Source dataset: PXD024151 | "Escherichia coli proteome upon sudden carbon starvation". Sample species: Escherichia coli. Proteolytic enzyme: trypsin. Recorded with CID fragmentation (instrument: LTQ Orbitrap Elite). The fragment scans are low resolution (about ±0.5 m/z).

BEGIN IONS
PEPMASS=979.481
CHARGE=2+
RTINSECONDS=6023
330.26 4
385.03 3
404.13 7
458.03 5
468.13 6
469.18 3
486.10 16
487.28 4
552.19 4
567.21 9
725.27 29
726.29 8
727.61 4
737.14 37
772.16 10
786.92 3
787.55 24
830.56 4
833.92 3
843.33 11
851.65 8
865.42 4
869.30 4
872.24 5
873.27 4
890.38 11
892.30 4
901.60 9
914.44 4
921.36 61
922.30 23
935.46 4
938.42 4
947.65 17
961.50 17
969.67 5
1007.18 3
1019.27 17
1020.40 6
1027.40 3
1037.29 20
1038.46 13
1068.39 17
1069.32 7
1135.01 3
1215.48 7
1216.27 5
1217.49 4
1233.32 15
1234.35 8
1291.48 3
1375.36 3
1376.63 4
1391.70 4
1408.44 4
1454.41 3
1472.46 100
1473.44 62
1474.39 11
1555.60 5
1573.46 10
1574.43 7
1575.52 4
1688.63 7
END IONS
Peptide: GVVETPC(+57.02)FM(+15.99)PVGTYGTVK
Reliability: 99%
Other contenders: nothing close
Modified residues: carbamidomethylation on C7 and oxidation on M9; Theoretical neutral mass: 1956.9325 Da; Share of listed intensity explained: 75%; Cleavages seen: 9 of 17; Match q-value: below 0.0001; From protein: Queuine tRNA-ribosyltransferase (tgt, P0A849); Protein positions: 22-39; Taxon: Escherichia coli; Precursor neutral mass: 1956.947 Da; Stretches of unproven order: G1-V2, V3-E4, C7-F8, P10-V11, G12-T13, G15-K18
Matched peaks: 385.03 -> b4 | 404.13 -> y4 | 458.03 -> a5 | 468.13 -> b5-H2O | 486.10 -> b5 | 487.28 -> b5 13C | 567.21 -> y5 | 725.27 -> y7 | 726.29 -> y7 13C | 737.14 -> y13^2 | 787.55 -> y14^2 | 872.24 -> b8-H2O | 890.38 -> b8 | 892.30 -> y16-H2O^2 | 901.60 -> y16^2 | 921.36 -> y9 | 922.30 -> y9 13C | 1019.27 -> b9-H2O | 1020.40 -> b9-H2O 13C | 1037.29 -> b9 | 1038.46 -> b9 13C | 1068.39 -> y10 | 1069.32 -> y10 13C | 1233.32 -> b11 | 1234.35 -> b11 13C | 1375.36 -> y12 | 1472.46 -> y13 | 1473.44 -> y13 13C | 1555.60 -> y14-H2O | 1573.46 -> y14 | 1574.43 -> y14 13C